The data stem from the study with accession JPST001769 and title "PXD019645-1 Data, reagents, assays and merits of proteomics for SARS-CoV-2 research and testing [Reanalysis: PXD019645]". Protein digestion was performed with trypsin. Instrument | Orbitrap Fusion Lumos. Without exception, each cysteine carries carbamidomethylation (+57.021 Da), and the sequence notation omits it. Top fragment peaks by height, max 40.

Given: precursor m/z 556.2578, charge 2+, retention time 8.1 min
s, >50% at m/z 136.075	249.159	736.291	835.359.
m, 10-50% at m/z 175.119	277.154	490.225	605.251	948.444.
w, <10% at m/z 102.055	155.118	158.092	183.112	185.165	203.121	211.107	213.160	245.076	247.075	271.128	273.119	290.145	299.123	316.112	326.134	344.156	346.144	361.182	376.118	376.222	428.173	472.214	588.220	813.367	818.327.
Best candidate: YLVMDEADR - 0.99
Precursor mass error: -0.5 ppm
Intensity explained: 95%
Order not fixed by the main ion series: none
Identified fragments: 102.055 (Imm-E), 136.075 (Imm-Y), 158.092 (y1-NH3), 175.119 (y1), 185.165 (int LV-CO), 213.160 (int LV), 245.076 (int DE), 247.075 (int MD), 249.159 (a2), 273.119 (y2-NH3), 277.154 (b2), 290.145 (y2), 316.112 (int DEA), 344.156 (y3-NH3), 346.144 (int VMD), 361.182 (y3), 376.118 (int MDE), 376.222 (b3), 472.214 (y4-H2O), 490.225 (y4), 588.220 (y5-NH3), 605.251 (y5), 736.291 (y6), 818.327 (y7-NH3), 835.359 (y7), 948.444 (y8)